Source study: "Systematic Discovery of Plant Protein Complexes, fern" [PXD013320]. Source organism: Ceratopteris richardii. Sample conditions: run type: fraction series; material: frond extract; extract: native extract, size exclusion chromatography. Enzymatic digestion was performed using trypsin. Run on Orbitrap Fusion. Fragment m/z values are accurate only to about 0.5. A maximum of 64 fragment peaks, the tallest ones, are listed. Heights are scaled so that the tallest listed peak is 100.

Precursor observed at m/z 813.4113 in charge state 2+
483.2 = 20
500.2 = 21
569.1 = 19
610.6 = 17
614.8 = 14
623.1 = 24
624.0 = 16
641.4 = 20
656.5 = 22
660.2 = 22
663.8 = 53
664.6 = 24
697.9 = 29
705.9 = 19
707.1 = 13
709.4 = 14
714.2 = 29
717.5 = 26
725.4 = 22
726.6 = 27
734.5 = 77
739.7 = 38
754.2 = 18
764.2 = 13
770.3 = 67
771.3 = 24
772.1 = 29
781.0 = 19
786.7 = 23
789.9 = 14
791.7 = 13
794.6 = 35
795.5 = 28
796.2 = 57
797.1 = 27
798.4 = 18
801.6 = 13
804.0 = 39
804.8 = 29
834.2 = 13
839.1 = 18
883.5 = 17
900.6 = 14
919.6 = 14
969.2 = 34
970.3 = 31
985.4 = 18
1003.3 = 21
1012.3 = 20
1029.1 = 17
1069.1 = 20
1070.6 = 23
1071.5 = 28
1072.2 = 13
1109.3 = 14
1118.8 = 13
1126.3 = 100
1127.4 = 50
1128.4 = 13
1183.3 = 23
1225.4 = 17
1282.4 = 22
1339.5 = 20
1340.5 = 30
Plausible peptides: {"SAQNVNELFYEIAK": 0.99}
Elemental formula: C73H112N18O24
Theoretical neutral mass: 1624.8097 Da
Precursor error: -1.0 ppm
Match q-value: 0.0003
Protein match: Uncharacterized protein (KP509_01G125600, A0A8T2VQF1)
Observed mass: 1624.808 Da
Residues whose order the peaks leave open: S1-A2, Y10-K14
Annotated peaks: 623.1 -> y(5), 770.3 -> y(6), 883.5 -> y(7), 1012.3 -> y(8), 1126.3 -> y(9), 1225.4 -> y(10), 1339.5 -> y(11), 734.5 -> y(12)(2+), 500.2 -> b(5), 1003.3 -> b(9), 483.2 -> b(5)-NH3, 804.0 -> precursor-H2O(2+), 771.3 -> y(6) isotope, 1127.4 -> y(9) isotope